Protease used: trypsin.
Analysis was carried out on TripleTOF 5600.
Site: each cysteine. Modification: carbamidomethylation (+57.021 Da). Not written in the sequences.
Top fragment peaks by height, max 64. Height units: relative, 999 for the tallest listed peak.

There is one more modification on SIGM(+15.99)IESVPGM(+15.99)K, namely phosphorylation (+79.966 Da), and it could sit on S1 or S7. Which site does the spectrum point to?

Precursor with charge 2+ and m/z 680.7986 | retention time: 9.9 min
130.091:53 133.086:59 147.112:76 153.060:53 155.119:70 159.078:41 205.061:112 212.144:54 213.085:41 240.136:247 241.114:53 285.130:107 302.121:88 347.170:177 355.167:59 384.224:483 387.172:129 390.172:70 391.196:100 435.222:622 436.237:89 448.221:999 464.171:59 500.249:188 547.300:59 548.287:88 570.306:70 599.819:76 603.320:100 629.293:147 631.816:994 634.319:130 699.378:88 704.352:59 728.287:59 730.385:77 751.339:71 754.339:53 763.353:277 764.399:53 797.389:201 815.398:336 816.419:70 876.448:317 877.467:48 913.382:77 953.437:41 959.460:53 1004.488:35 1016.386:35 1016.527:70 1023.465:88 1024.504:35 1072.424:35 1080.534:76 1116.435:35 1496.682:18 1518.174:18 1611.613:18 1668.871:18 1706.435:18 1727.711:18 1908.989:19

S1 bears the modification, and the peptide is S(+79.97)IGM(+15.99)IESVPGM(+15.99)K. Ion(s) y6 at 634.319, y7 at 763.353 and y8 at 876.448: match for S1, no match for S7.

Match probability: 99%
Interpreted peaks: {"147.112": "y1 +K", "448.221": "y4 +PGM(+15.99)", "547.300": "y5 +V", "634.319": "y6 +S", "763.353": "y7 +E", "876.448": "y8 +I", "1023.465": "y9 +M(+15.99)", "913.382": "b8", "384.224": "y4-CH4SO", "240.136": "b3-H3PO4", "387.172": "b4-H3PO4", "500.249": "b5-H3PO4", "629.293": "b6-H3PO4", "815.398": "b8-H3PO4", "631.816": "precursor-H3PO4^2", "205.061": "int. GM(+15.99)"}